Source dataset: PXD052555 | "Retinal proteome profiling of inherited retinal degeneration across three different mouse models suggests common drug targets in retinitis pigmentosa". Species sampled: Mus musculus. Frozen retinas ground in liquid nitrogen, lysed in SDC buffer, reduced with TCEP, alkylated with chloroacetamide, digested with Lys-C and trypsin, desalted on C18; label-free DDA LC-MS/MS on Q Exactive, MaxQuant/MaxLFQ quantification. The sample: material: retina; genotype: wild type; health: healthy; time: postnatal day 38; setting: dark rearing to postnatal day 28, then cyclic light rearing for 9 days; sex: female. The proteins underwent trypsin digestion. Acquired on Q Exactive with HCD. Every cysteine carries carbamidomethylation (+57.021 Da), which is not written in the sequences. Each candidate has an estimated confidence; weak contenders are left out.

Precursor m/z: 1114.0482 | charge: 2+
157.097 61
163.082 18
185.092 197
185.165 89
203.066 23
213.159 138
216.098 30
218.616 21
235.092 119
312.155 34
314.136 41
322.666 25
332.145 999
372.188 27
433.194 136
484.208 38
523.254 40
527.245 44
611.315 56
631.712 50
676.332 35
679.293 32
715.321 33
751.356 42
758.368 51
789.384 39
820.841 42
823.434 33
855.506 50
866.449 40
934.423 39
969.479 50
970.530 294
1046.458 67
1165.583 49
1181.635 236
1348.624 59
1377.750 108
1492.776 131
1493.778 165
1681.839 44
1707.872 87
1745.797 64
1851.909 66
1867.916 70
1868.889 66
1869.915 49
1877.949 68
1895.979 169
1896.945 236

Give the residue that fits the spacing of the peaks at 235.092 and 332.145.
Spacing 97.053 -> proline (P), residue mass 97.053.

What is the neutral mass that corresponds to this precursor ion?
2226.082 Da, obtained as 2 × (m/z − 1.00728).

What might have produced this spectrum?
LVFPERIDPNPVDSQSTPSE (99%)

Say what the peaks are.
* 157.097 = internal-PS-28
* 185.092 = internal-PS
* 185.165 = a2
* 203.066 = internal-DS
* 213.159 = b2
* 216.098 = internal-SQ
* 235.092 = y2
* 312.155 = internal-PVD
* 314.136 = y3-18
* 332.145 = y3
* 433.194 = y4
* 527.245 = internal-PVDSQ
* 611.315 = internal-PERID
* 855.506 = b7
* 934.423 = y17^2+
* 970.530 = b8
* 1046.458 = y10
* 1181.635 = b10
* 1377.750 = b12
* 1492.776 = b13
* 1493.778 = b13 isotope
* 1707.872 = b15
* 1877.949 = b17-18
* 1895.979 = b17

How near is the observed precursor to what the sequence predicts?
m/z (calc) = 1114.0475; error = +0.6 ppm.

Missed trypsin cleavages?
1, C-terminal to R6.